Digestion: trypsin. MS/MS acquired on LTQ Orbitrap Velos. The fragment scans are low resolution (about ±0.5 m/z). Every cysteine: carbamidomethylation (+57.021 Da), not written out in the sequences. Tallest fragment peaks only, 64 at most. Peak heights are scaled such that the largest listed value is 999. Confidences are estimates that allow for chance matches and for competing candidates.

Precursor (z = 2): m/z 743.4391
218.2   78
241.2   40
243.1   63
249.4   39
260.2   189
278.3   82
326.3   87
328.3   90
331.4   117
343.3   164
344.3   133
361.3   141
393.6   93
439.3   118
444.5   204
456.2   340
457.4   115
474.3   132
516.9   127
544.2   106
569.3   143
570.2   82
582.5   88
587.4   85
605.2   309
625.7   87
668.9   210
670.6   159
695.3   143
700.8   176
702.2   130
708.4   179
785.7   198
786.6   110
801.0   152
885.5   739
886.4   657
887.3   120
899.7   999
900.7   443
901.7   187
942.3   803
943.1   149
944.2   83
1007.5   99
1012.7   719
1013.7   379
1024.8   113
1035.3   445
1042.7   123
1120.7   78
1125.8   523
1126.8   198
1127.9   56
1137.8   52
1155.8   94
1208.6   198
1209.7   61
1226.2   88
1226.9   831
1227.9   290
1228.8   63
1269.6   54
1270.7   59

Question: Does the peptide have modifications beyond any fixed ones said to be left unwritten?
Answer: No, there is none to report.

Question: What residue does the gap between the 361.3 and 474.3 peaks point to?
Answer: The distance between the peaks is 113.0, which fits the residue mass of leucine or isoleucine (L/I), 113.1.

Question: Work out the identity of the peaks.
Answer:
* 218.2 = y2
* 331.4 = y3
* 444.5 = y4
* 670.6 = y6
* 785.7 = y7
* 393.6 = y7^2
* 899.7 = y8
* 1012.7 = y9
* 1125.8 = y10
* 1226.9 = y11
* 260.2 = b2
* 361.3 = b3
* 474.3 = b4
* 587.4 = b5
* 1042.7 = b9
* 1155.8 = b10
* 605.2 = y11-18^2
* 243.1 = b2-17
* 343.3 = b3-18
* 1137.8 = b10-18
* 786.6 = y7+i
* 900.7 = y8+i
* 1013.7 = y9+i
* 1126.8 = y10+i
* 1227.9 = y11+i

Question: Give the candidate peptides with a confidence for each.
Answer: MQTLLNDLLLLAK
Match probability: 0.99

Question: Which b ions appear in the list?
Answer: b2, b3, b4, b5, b9 and b10.

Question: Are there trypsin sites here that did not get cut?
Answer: Missed cleavages: none.

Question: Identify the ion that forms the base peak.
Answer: The ion observed at m/z 899.7 is y8. It represents the last 8 residues (NDLLLLAK), charge 1+.

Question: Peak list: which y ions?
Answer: y2, y3, y4, y6, y7, y8, y9, y10 and y11.